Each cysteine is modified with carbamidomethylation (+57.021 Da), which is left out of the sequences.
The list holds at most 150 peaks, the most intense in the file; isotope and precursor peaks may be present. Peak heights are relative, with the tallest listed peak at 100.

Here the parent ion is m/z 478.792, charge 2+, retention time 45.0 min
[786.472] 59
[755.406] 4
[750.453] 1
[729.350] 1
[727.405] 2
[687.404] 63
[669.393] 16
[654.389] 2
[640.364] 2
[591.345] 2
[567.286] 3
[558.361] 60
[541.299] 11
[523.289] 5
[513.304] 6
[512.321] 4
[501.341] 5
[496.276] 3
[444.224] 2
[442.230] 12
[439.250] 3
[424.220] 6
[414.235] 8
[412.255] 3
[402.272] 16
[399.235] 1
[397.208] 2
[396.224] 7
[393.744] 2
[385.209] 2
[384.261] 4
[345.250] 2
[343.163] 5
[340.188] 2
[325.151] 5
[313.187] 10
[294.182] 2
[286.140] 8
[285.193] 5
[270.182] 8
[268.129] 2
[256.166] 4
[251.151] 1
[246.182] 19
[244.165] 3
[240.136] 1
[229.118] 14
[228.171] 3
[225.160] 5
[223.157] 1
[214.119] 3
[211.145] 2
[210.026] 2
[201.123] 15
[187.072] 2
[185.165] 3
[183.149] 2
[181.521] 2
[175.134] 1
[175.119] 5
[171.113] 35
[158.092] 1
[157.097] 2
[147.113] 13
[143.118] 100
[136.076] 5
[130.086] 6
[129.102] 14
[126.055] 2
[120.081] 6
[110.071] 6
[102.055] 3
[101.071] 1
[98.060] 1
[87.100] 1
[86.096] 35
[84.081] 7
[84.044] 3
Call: GIVEGVGVVK, 99%
Modified residues: none
Molecular formula: C43H77N11O13
Cleavages seen: 8 of 9
Species: Toxoplasma gondii
Precursor neutral mass: 955.569 Da
Residues the ladder does not order: G1-I2
Fragment ions: 84.04 -> imm(E-H2O), 84.08 -> imm(K-NH3), 86.10 -> imm(L/I), 87.10 -> imm(L/I) M+1, 102.06 -> imm(E), 129.10 -> y1-H2O, 130.09 -> y1-NH3, 143.12 -> a2, 147.11 -> y1, 157.10 -> internal-GV, 171.11 -> b2, 187.07 -> internal-EG, 201.12 -> internal-VE-CO, 214.12 -> internal-GVG, 228.17 -> y2-H2O, 229.12 -> internal-VE, 246.18 -> y2, 256.17 -> internal-VGV, 268.13 -> internal-VEG-H2O, 270.18 -> b3, 286.14 -> internal-VEG, 313.19 -> internal-GVGV, 343.16 -> internal-EGVG, 345.25 -> y3, 384.26 -> y4-H2O, 385.21 -> internal-VEGV, 393.74 -> y8^2, 402.27 -> y4, 501.34 -> y5, 558.36 -> y6, 669.39 -> y7-H2O, 687.40 -> y7, 786.47 -> y8

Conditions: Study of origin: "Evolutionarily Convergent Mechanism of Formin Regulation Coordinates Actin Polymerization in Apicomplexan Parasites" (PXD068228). The sample originates from Toxoplasma gondii ME49. Experimental condition: strain: ME49; extract: in-gel tryptic digest. Enzymatic digestion was performed using trypsin. Instrument | Orbitrap Eclipse.